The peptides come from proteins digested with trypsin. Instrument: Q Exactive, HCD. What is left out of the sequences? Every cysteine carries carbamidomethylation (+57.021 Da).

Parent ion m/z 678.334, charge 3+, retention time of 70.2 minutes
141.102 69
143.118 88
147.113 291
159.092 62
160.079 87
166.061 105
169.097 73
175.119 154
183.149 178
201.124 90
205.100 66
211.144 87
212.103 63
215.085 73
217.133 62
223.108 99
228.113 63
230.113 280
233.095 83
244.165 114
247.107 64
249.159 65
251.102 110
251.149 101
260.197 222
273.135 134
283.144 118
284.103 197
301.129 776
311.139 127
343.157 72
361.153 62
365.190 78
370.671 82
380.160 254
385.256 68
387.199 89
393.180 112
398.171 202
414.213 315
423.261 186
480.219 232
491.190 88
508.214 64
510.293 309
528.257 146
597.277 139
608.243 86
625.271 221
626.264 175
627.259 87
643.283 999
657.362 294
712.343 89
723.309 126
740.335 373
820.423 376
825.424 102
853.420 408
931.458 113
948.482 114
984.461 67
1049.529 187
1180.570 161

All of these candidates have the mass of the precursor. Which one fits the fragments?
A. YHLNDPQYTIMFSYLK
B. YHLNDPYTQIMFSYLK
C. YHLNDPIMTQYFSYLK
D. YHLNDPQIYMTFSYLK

Answer: C

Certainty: almost certain, 99%
Marked peaks: 643.283 -> b5, 301.129 -> b2, 853.420 -> b7, 820.423 -> y6, 740.335 -> b6, 414.213 -> b3, 510.293 -> y4, 657.362 -> y5, 147.113 -> y1, 230.113 -> TQ internal, 380.160 -> YFS-H2O internal, 480.219 -> HLND internal, 260.197 -> y2, 625.271 -> b5-H2O, 398.171 -> YFS internal, 1049.529 -> y8, 423.261 -> y3, 183.149 -> PI-CO internal, 1180.570 -> y9, 528.257 -> b4, 273.135 -> a2, 311.139 -> YF internal, 723.309 -> b6-NH3, 283.144 -> YF-CO internal, 948.482 -> y7, 931.458 -> y7-NH3, 251.102 -> SY internal, 825.424 -> a7, 251.149 -> HL internal, 223.108 -> SY-CO internal, 712.343 -> a6, 211.144 -> PI internal, 233.095 -> MT internal, 370.671 -> b6²⁺, 365.190 -> HLN internal, 215.085 -> MT-H2O internal, 984.461 -> b8, 205.100 -> MT-CO internal, 212.103 -> TQ-H2O internal, 361.153 -> MTQ internal